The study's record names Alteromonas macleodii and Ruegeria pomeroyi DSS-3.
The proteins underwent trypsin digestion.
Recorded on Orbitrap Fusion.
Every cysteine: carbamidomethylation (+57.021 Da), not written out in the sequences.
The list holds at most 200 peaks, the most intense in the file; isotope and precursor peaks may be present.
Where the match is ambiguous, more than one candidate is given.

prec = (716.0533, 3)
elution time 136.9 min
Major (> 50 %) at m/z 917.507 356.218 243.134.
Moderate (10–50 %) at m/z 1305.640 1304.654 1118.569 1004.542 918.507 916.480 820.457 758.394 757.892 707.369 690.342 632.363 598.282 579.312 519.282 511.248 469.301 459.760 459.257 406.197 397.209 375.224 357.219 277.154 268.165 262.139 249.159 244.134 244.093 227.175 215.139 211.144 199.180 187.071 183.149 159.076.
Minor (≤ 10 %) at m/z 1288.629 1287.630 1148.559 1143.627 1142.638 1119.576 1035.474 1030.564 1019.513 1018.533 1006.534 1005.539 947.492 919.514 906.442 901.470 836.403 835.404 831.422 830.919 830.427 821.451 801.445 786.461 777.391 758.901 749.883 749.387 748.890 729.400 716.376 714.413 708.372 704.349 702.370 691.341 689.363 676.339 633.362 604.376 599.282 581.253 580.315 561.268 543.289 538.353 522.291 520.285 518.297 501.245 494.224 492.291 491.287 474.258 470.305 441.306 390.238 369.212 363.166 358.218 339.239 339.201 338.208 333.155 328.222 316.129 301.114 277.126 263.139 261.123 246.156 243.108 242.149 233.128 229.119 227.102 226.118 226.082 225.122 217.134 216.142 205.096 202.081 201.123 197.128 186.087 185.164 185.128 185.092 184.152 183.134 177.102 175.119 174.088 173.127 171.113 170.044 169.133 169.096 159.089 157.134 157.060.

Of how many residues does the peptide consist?
Number of residues: 19.

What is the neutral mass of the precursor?
(m/z − 1.00728) × 3 = 2145.138 Da.

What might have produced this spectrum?
* IELLYPLGENSPIQGFLDK - very high, 99%

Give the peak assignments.
b2	243.134
b3	356.218
y8	917.507
int(PL-CO)	183.149
a2	215.139
y8 M+1	918.507
y5	579.312
y2	262.139
int(PL)	211.144
int(ELLY)	519.282
y6	707.369
int(LY)	277.154
y14++ M+1	758.394
y12	1304.654
int(PLGE)	397.209
y6-NH3	690.342
int(PLGENS)	598.282
y3	375.224
y7	820.457
int(LY-CO)	249.159
y8++	459.257
y14++	757.892
int(PLGEN)	511.248
y9	1004.542
b3 M+1	357.219
b5	632.363
int(LL-CO)	199.180
int(PLG)	268.165
b4	469.301
b2 M+1	244.134
y8++ M+1	459.760
int(LL)	227.175
int(PIQ)	339.201
y5 M+1	580.315
y14-NH3++ M+1	749.883
y9 M+1	1005.539
y6 M+1	708.372
int(PLGENS) M+1	599.282
y14-NH3++	749.387
y8 M+2	919.514
int(LLY)	390.238
y14-H2O++	748.890
int(NS)	202.081
y6-NH3 M+1	691.341
a2 M+1	216.142
int(YP)	261.123
y6-H2O	689.363
y12-NH3 M+1	1288.629
int(QGF)	333.155
y15-H2O++	830.427
y4	522.291
b3-H2O	338.208
y12-NH3	1287.630
int(QG)	186.087
int(YP-CO)	233.128
int(PL-CO) M+1	184.152
int(LG)	171.113
b5 M+1	633.362
y14++ M+2	758.901
y9 M+2	1006.534
int(GF-CO)	177.102
int(PIQGF)	543.289
int(SP)	185.092
int(GEN)	301.114
b4 M+1	470.305
int(ELLY) M+1	520.285
a4	441.306
int(IQ)	242.149
int(GF)	205.096
int(LD-CO)	201.123
a3	328.222
b2-H2O	225.122
int(LD)	229.119
int(NS-CO)	174.088
Another precursor seems to contribute: DAGFFEPLKLLDSPVEITR (3+), giving y1 175.119, b2 187.071, b3 244.093, y6 714.413, y7 801.445, y10 1142.638